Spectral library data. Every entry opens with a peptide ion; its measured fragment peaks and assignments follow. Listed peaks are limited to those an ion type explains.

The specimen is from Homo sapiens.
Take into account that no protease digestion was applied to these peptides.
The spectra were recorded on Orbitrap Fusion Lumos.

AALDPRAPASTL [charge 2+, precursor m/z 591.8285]
115.087	7	a_2
132.102	5	y_1
143.081	13	b_2
189.087	3	internal ST
201.123	3	internal LD-CO
229.117	5	internal LD
233.149	14	y_2
256.165	5	b_3
300.154	3	internal ALD
371.191	7	b_4
493.287	9	internal PRAPA
580.317	9	internal PRAPAS
812.462	100	y_8
863.470	15	b_9
927.487	8	y_9
932.499	11	b_10-H2O
950.503	22	b_10
1033.539	2	b_11-H2O
1040.573	2	y_10
1051.550	8	b_11
Posterior probability: 99%

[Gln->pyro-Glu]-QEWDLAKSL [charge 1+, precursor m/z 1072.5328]
159.091	14	immonium W
200.139	14	internal AK
213.087	3	a_2
241.081	7	b_2
302.113	38	internal WD
347.228	17	y_3
399.165	5	a_3
400.255	3	y_4-H2O
415.197	7	internal WDL
418.265	6	y_4
427.160	23	b_3
514.192	4	a_4
524.175	4	b_4-H2O
542.187	100	b_4
627.274	6	a_5
655.270	14	b_5
708.297	3	b_6-H2O
923.424	3	b_8-H2O
941.432	7	b_8
Posterior probability: 99%

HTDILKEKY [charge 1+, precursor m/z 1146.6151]
110.071	30	immonium H
239.113	35	b_2
242.186	13	internal LK
310.175	10	y_2
330.165	18	internal TDI
354.140	67	b_3
371.228	6	internal LKE
386.239	13	internal KEK
439.229	43	a_4
449.213	20	b_4-H2O
467.224	100	b_4
484.312	8	internal ILKE
552.313	31	a_5
562.297	25	b_5-H2O
567.313	22	y_4
580.308	76	b_5
680.397	16	y_5
690.392	11	b_6-H2O
708.403	33	b_6
793.482	10	y_6
819.435	68	b_7-H2O
837.445	23	b_7
908.507	8	y_7
947.527	7	b_8-H2O
965.540	27	b_8
1009.555	6	y_8
1128.602	18	p-H2O
Posterior probability: 99%

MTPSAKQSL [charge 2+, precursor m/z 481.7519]
104.053	1	immonium M
132.102	5	y_1
157.097	2	internal PS-CO
185.092	2	internal PS
205.100	10	a_2
219.134	2	y_2
233.095	8	b_2
356.699	2	y_7-H2O^2+
384.223	3	internal PSAK
415.228	2	internal SAKQ
512.282	7	internal PSAKQ
546.325	7	y_5
599.315	2	internal PSAKQS
633.355	10	y_6
730.409	100	y_7
Posterior probability: 99%

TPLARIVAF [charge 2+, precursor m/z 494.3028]
120.081	12	immonium F
166.086	31	y_1
171.113	19	a_2
183.149	7	internal PL-CO
199.107	13	b_2
211.144	3	internal PL
237.123	22	y_2
312.191	4	b_3
511.334	3	a_5
539.328	9	b_5
551.366	5	internal PLARI
605.377	8	y_5
624.419	14	a_6
650.434	25	internal PLARIV
652.412	22	b_6
676.413	52	y_6
723.485	15	a_7
733.470	2	b_7-H2O
751.481	43	b_7
789.497	87	y_7
794.522	7	a_8
804.509	5	b_8-H2O
822.518	38	b_8
886.549	100	y_8
987.593	15	p
Posterior probability: 99%

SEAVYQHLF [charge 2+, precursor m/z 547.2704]
110.071	6	immonium H
120.081	6	immonium F
136.076	7	immonium Y
143.118	13	internal AV-CO
166.086	6	y_1
171.112	5	internal AV
173.092	3	internal EA-CO
189.086	70	a_2
201.086	3	internal EA
217.081	97	b_2
251.150	15	internal HL
270.108	4	b_3-H2O
279.170	3	y_2
288.118	80	b_3
292.129	4	internal YQ
359.191	12	a_4
379.208	4	internal QHL
387.186	7	b_4
416.228	49	y_3
429.187	26	internal YQH
526.279	6	y_4-H2O
542.271	26	internal YQHL
544.286	11	y_4
707.350	83	y_5
806.418	43	y_6
877.454	100	y_7
Posterior probability: 99%